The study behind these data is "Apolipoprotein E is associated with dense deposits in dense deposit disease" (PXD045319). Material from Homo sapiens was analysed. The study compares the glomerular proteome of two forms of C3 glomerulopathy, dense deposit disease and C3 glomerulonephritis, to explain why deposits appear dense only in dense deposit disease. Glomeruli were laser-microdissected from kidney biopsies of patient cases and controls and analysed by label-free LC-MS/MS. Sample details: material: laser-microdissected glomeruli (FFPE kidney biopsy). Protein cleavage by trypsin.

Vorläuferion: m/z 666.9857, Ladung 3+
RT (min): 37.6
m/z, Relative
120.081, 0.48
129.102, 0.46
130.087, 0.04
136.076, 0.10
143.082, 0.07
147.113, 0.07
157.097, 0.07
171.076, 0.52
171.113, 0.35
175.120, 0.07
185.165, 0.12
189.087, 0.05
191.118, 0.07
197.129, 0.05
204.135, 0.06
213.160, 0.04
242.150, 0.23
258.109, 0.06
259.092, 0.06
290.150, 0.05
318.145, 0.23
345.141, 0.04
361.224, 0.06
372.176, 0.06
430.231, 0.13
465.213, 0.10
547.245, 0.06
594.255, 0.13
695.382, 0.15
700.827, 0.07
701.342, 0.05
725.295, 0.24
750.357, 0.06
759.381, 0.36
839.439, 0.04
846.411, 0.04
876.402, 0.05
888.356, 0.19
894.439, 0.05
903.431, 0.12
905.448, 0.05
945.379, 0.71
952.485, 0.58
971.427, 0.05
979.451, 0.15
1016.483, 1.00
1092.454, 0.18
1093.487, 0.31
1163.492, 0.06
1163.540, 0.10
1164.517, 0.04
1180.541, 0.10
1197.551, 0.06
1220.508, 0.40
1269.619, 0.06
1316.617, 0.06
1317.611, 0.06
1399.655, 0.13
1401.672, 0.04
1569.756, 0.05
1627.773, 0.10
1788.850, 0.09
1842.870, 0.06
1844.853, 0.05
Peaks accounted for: {"129.102": "a(2)", "130.087": "y(1)-NH3", "136.076": "imm(Y)", "147.113": "y(1)", "157.097": "b(2)", "204.135": "y(2)", "430.231": "y(4)", "979.451": "y(8)", "1399.655": "y(12)", "1569.756": "y(14)", "1842.870": "y(17)"}
Candidate: GVN[+0.9840]TGAVGSYIYDRDPEGK - 35%
Neutral mass: 1997.935 Da